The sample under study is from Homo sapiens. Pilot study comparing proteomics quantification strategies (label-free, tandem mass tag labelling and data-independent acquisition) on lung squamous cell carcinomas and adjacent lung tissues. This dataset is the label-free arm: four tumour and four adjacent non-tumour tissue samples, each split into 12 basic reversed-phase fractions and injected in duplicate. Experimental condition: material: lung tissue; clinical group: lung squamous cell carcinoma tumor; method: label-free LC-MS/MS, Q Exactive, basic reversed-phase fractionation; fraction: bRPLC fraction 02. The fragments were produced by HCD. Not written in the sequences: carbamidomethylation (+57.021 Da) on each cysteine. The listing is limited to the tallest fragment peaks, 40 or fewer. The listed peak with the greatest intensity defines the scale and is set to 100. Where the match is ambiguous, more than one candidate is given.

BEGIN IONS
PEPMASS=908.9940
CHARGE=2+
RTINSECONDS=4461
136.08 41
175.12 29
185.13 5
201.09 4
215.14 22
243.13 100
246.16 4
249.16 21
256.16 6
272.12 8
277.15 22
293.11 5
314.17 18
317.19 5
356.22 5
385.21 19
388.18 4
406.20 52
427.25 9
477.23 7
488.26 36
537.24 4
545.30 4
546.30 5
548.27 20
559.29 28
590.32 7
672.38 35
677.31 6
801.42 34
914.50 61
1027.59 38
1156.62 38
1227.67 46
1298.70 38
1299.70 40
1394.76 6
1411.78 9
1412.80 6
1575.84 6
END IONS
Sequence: IEYLAAEILELAGNAAR (almost certain, 99%)
Chemical formula: C81H133N21O26; Monoisotopic mass: 1815.9731 Da; Error: +0.2 ppm; Share of listed intensity explained: 94%; Bond coverage: 14 of 16; Protein match: Core histone macro-H2A.2 (MACROH2A2, Q9P0M6); Precursor neutral mass: 1815.973 Da; Stretches of unproven order: I1-E2, G13-N14
Annotation: 136.08 Y immonium | 175.12 y1 | 185.13 internal-LA | 201.09 internal-AE | 215.14 a2 | 243.13 b2 | 246.16 y2 | 249.16 internal-YL-CO | 256.16 internal-LAA | 272.12 internal-AAE | 277.15 internal-YL | 293.11 internal-EY | 314.17 internal-AEI | 317.19 y3 | 356.22 internal-EIL | 385.21 internal-LAAE | 388.18 b3-H2O | 406.20 b3 | 427.25 internal-AEIL | 477.23 internal-EYLA | 488.26 y5 | 559.29 y6 | 590.32 b5 | 672.38 y7 | 801.42 y8 | 914.50 y9 | 1027.59 y10 | 1156.62 y11 | 1227.67 y12 | 1298.70 y13 | 1299.70 y13 isotope | 1394.76 y14-NH3 | 1411.78 y14